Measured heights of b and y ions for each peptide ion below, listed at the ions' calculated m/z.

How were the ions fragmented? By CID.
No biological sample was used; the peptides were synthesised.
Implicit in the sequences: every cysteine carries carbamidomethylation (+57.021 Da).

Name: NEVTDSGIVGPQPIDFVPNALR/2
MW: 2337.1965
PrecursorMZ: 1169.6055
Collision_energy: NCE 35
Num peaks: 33
343.161 1 b3+
559.236 2 b5+
570.336 39 y5+
646.268 1 b6+
669.404 7 y6+
683.878 1 y12++
703.289 3 b7+
761.922 2 y14++
816.473 18 y7+
818.464 2 y15++
846.975 1 y16++
890.491 2 y17++
915.442 23 b9+
931.500 21 y8+
972.463 8 b10+
998.529 3 y19++
1048.063 2 y20++
1069.516 3 b11+
1112.584 4 y21++
1141.636 35 y10+
1197.575 7 b12+
1269.695 1 y11+
1366.748 25 y12+
1407.711 12 b14+
1423.769 100 y13+
1522.838 36 y14+
1635.922 2 y15+
1669.807 3 b16+
1692.943 5 y16+
1768.875 25 b17+
1779.975 3 y17+
1895.002 1 y18+
1979.971 1 b19+

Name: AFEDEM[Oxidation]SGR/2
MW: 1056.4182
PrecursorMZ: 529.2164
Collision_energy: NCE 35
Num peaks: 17
175.119 2 y1+
219.113 35 b2+
232.140 5 y2+
319.172 16 y3+
348.155 11 b3+
355.642 1 y6++
420.164 17 y7++
463.182 10 b4+
466.208 17 y4+
493.698 22 y8++
592.225 7 b5+
595.250 16 y5+
710.277 60 y6+
739.260 7 b6+
826.292 3 b7+
839.320 100 y7+
883.314 1 b8+

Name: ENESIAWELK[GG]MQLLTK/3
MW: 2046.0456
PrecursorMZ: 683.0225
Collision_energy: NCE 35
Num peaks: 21
248.160 7 y2+
361.245 3 y3+
474.329 4 y4+
488.286 11 y7++
544.828 12 y8++
573.251 1 b5+
602.387 6 y5+
609.350 14 y9++
644.289 2 b6+
657.820 2 b10++
702.389 14 y10++
733.428 11 y6+
737.908 100 y11++
794.450 33 y12++
830.368 1 b7+
837.966 14 y13++
900.453 2 b14++
902.487 7 y14++
959.411 1 b8+
975.566 1 y7+
1088.650 1 y8+

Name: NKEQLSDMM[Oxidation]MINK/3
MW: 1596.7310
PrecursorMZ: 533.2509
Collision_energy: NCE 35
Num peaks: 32
243.145 16 b2+
250.627 2 b4++
253.144 2 y4++
261.156 51 y2+
307.169 5 b5++
326.661 6 y5++
350.685 32 b6++
372.188 11 b3+
374.240 29 y3+
392.182 22 y6++
408.198 25 b7++
449.695 43 y7++
473.719 39 b8++
493.211 46 y8++
500.246 38 b4+
505.280 82 y4+
547.236 47 b9++
549.753 9 y9++
612.757 44 b10++
613.330 51 b5+
652.316 69 y5+
669.299 100 b11++
678.304 19 y11++
700.362 33 b6+
726.320 92 b12++
742.351 22 y12++
783.356 26 y6+
815.389 22 b7+
898.383 30 y7+
946.430 5 b8+
985.415 6 y8+
1093.465 3 b9+

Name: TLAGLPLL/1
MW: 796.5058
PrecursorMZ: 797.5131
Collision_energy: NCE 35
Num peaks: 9
245.186 2 y2+
342.239 100 y3+
343.198 7 b4+
455.323 3 y4+
456.282 55 b5+
512.344 6 y5+
553.334 7 b6+
583.381 17 y6+
666.419 35 b7+

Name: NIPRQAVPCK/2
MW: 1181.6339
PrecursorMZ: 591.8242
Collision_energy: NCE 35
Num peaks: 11
228.134 2 b2+
307.143 5 y2+
404.196 68 y3+
478.261 31 y8++
503.265 2 y4+
534.803 3 y9++
574.302 2 y5+
680.384 4 b6+
779.452 100 b7+
955.514 22 y8+
1036.536 4 b9+

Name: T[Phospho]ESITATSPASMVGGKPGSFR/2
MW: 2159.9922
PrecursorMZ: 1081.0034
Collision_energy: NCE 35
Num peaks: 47
322.187 4 y2+
398.096 1 b3+
409.219 3 y3+
466.241 11 y4+
511.180 2 b4+
518.274 2 y10++
561.790 1 y11++
563.294 100 y5+
597.308 1 y12++
612.228 4 b5+
645.835 8 y13++
683.265 2 b6+
689.351 5 y14++
691.389 7 y6+
739.875 7 y15++
748.410 17 y7+
775.393 9 y16++
784.312 2 b7+
799.860 3 b16++
805.432 50 y8+
825.917 41 y17++
848.387 3 b17++
871.344 3 b8+
876.897 2 b18++
882.459 26 y18++
904.500 15 y9+
920.413 4 b19++
925.975 67 y19++
968.397 4 b9+
990.496 100 y20++
993.948 4 b20++
1035.540 24 y10+
1039.434 3 b10+
1122.572 11 y11+
1126.466 1 b11+
1193.609 4 y12+
1257.507 3 b12+
1290.662 58 y13+
1356.575 2 b13+
1377.694 23 y14+
1470.618 2 b15+
1478.742 17 y15+
1549.779 9 y16+
1598.713 7 b16+
1650.827 4 y17+
1839.819 1 b19+
1986.888 3 b20+

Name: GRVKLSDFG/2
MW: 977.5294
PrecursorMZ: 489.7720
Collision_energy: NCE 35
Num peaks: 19
214.130 13 b2+
223.108 64 y2+
277.692 8 b5++
313.198 18 b3+
321.208 17 b6++
333.676 4 y6++
338.135 12 y3+
378.722 100 b7++
383.211 1 y7++
425.167 17 y4+
441.293 42 b4+
452.256 92 b8++
461.261 14 y8++
538.251 9 y5+
554.377 44 b5+
641.409 29 b6+
666.346 4 y6+
756.436 74 b7+
765.414 10 y7+